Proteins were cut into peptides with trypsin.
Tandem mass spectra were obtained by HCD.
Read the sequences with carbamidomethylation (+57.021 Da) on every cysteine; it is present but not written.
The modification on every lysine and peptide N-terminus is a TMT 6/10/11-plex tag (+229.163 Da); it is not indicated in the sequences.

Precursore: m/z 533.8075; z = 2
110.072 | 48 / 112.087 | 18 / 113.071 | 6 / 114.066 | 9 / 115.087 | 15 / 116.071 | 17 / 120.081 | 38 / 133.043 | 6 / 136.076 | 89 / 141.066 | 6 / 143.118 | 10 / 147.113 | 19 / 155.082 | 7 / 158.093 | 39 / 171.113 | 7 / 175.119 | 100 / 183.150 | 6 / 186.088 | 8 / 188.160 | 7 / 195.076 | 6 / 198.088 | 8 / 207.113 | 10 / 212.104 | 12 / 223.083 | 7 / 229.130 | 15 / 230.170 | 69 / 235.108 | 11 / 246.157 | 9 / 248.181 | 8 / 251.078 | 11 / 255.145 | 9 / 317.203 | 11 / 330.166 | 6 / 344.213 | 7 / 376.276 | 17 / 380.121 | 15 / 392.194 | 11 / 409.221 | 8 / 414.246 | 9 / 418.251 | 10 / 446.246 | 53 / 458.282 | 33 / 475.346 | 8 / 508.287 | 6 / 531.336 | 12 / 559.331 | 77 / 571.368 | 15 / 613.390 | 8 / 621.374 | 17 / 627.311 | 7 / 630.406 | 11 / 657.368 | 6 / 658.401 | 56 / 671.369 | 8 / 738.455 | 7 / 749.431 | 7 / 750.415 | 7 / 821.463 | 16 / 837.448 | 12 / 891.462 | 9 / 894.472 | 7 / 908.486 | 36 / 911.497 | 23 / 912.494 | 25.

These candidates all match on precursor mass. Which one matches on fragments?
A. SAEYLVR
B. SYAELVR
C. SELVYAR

Option C. Matching the b and y ions to the spectrum gives 3 for A, 3 for B and 11 for C.

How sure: 0.99
Assigned peaks: R-NH3 immonium = 112.087 | Y immonium = 136.076 | y1-NH3 = 158.093 | y1 = 175.119 | YA-CO internal = 207.113 | y2-NH3 = 229.130 | tag ion = 230.170 | YA internal = 235.108 | y2 = 246.157 | b1 = 317.203 | y3-NH3 = 392.194 | y3 = 409.221 | a2 = 418.251 | b2 = 446.246 | y4 = 508.287 | a3 = 531.336 | b3 = 559.331 | y5 = 621.374 | a4 = 630.406 | b4 = 658.401 | y6 = 750.415 | b5 = 821.463